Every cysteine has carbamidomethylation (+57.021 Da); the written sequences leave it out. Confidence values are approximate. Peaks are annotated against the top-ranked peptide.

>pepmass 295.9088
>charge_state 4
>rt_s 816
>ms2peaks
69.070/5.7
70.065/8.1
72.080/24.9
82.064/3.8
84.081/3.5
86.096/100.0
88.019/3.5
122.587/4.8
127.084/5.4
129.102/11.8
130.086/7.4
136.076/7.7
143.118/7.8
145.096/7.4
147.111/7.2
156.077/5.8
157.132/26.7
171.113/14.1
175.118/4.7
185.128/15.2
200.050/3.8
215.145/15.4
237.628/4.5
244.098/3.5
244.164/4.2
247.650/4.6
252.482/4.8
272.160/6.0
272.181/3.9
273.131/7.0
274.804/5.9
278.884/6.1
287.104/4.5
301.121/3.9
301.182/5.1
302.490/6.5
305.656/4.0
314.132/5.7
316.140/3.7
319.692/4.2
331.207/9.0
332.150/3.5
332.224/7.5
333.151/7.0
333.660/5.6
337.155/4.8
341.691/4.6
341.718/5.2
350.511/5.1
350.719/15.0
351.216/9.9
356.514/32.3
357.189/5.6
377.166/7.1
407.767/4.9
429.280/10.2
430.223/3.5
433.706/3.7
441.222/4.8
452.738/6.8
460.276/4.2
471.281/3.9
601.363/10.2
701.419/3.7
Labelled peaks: y1 +K 147.111, y2 +P 244.164, y2²⁺ 122.587, y4 +DA 430.223, y5²⁺ +I 272.160, y8²⁺ +HSH 452.738, y9³⁺ +Y 356.514, b7²⁺ 433.706, y1-H2O 129.102, y1-NH3 130.086, Imm-P 70.065, Imm-K-NH3 84.081, Imm-L/I 86.096, Imm-Y 136.076
Peptide call: IYHSHIDAPK
Probability: 99%
Not ruled out: none
Modifications: none; Calculated mass: 1179.6037 Da; Mass error: +2.1 ppm; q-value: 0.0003; Protein's organism: Homo sapiens; Order not fixed by the main ion series: H3-H5

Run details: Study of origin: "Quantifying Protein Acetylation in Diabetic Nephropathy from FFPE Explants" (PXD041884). Sample source (organism): Homo sapiens. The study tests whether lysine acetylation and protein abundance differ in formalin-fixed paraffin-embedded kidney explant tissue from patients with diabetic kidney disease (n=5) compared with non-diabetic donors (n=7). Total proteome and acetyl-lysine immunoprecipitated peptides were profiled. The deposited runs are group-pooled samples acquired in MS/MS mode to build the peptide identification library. FFPE curls deparaffinized with heptane, proteins extracted with Qproteome FFPE kit plus sonication, urea tryptic digestion, Sep-Pak cleanup, acetyl-Lys immunoprecipitation; reversed-phase LC on Agilent 6550 Q-TOF, positive mode, data-dependent CID MS/MS for library, MS-only for quantitation. Conditions of this sample: material: kidney explant tissue (formalin-fixed paraffin-embedded); clinical group: non-diabetic control. The peptides result from digestion with trypsin. MS instrument: 6550 iFunnel Q-TOF LC/MS | fragmentation: CID.